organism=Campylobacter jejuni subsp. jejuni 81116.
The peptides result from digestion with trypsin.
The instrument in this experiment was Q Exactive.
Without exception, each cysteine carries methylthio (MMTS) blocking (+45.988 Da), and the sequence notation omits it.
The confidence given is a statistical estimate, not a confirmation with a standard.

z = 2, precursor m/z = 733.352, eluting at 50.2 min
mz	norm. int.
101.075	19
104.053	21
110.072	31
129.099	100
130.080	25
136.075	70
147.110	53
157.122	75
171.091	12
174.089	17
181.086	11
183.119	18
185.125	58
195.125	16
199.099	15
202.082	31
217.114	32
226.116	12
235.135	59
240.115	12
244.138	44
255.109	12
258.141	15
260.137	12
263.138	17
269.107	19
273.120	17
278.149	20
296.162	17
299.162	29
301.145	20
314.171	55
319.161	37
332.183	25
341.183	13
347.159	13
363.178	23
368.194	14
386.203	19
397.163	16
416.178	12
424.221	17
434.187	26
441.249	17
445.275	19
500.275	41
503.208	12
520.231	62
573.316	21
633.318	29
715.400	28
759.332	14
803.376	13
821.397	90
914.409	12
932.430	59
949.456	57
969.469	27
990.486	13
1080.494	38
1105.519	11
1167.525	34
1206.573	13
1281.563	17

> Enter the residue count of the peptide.
The peptide has 14 residues.

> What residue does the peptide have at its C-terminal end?
Lysine [K].

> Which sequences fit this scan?
LANSMQSTLSNGDK (high)

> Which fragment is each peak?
{"319.161": "y3", "520.231": "y5", "633.318": "y6", "821.397": "y8", "949.456": "y9", "1080.494": "y10", "1167.525": "y11", "1281.563": "y12", "386.203": "b4", "416.178": "y4-17", "503.208": "y5-17", "932.430": "y9-17", "368.194": "b4-18", "255.109": "internal ANS-18", "273.120": "internal ANS", "104.053": "M immonium"}